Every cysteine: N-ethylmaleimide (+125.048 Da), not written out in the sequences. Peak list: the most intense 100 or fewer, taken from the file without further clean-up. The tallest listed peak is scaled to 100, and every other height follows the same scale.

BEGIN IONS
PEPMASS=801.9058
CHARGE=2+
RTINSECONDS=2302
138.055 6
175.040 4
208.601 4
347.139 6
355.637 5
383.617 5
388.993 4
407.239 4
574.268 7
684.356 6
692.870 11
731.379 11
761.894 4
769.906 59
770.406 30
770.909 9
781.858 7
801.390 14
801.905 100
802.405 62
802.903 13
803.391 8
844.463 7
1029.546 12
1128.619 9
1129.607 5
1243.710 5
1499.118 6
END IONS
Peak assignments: 731.38 = y6, 844.46 = y7, 1029.55 = y9, 1128.62 = y10, 692.87 = y12^2, 347.14 = b3, 574.27 = b5, 684.36 = y12-NH3^2, 769.91 = precursor-CH4SO^2, 801.91 = precursor^2, 770.41 = precursor-CH4SO^2 isotope, 770.91 = precursor-CH4SO^2 2nd isotope, 802.41 = precursor^2 isotope, 802.90 = precursor^2 2nd isotope
Top candidate: AM(+15.99)QQVNALGNEQRK (prob. 0.90)
Calculated mass: 1601.7944 Da | Precursor error: +1.7 ppm | Matched intensity: 80% | Order not shown by the fragments: A1-M2, N6-A7, G9-K14

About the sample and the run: The sample comes from Drosophila melanogaster. Sample details: strain: S2R+; material: cells; genotype: control knockdown (lacZ dsRNA). Digestion: trypsin. Run on Q Exactive Plus, fragmented with HCD.